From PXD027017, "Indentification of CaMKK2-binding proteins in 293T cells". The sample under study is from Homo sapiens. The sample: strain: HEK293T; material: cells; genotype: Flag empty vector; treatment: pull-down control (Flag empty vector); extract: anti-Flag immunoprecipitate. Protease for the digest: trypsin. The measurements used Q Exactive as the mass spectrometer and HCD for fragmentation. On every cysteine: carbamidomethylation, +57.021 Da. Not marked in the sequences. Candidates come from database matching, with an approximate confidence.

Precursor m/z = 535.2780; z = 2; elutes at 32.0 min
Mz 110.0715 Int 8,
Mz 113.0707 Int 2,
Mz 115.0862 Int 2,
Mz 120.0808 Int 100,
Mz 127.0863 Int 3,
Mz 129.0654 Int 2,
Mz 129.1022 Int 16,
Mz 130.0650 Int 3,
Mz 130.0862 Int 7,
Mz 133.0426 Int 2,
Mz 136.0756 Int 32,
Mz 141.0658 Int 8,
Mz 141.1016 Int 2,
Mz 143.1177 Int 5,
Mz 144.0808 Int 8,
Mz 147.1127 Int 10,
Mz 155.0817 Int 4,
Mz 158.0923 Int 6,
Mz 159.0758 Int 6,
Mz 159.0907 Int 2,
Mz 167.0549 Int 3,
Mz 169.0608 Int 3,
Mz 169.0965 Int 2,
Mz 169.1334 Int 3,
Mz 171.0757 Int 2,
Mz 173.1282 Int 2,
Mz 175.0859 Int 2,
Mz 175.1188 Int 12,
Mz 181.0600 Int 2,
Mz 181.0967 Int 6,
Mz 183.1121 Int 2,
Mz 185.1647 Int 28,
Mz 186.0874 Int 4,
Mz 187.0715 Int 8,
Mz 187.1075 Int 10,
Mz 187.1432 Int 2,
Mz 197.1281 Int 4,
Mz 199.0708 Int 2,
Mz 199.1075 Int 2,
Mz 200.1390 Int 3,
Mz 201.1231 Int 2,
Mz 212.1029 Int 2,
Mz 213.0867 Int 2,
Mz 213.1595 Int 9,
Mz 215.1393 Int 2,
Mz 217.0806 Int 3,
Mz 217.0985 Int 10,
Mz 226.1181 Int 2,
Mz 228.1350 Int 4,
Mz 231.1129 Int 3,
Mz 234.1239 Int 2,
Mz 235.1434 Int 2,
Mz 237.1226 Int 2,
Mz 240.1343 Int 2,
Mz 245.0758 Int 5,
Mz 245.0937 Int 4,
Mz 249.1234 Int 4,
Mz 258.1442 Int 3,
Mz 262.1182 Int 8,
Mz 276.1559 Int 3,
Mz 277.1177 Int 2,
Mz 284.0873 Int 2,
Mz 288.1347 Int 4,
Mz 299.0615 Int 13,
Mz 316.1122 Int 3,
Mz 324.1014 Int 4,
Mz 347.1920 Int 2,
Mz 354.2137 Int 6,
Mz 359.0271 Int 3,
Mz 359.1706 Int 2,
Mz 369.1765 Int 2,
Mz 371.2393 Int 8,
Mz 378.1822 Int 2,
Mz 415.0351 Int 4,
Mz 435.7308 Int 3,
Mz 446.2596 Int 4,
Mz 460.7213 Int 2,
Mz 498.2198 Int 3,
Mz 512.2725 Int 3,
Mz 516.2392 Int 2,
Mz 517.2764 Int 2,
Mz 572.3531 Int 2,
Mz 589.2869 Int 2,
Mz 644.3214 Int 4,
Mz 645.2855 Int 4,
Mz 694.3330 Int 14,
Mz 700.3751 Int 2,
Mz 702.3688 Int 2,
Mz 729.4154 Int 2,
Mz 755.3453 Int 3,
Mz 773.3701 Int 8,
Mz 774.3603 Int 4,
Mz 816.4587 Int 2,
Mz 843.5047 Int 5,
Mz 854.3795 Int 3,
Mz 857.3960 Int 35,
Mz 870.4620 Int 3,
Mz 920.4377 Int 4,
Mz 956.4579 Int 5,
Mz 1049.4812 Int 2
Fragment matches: 175.12 is y(1) +R; 371.24 is y(3) +PV; 694.33 is y(5) +CY; 857.40 is y(6) +Y; 956.46 is y(7) +V; 213.16 is b(2) +LV; 158.09 is y(1)-NH3; 354.21 is y(3)-NH3; 517.28 is y(4)-NH3; 185.16 is a(2); 133.04 is immonium C(cam); 136.08 is immonium Y
Top hit: LVYCYPVR
Probability: 99%
Modified residues: only the fixed ones; Elemental formula: C50H76N12O12S; Calculated monoisotopic mass: 1068.5426 Da; Precursor mass error: -1.1 ppm; Explained intensity: 27%; Protein match: mRNA (2'-O-methyladenosine-N(6)-)-methyltransferase (PCIF1, Q9H4Z3); Species: Homo sapiens; Stretches of unproven order: C4-Y5, P6-V7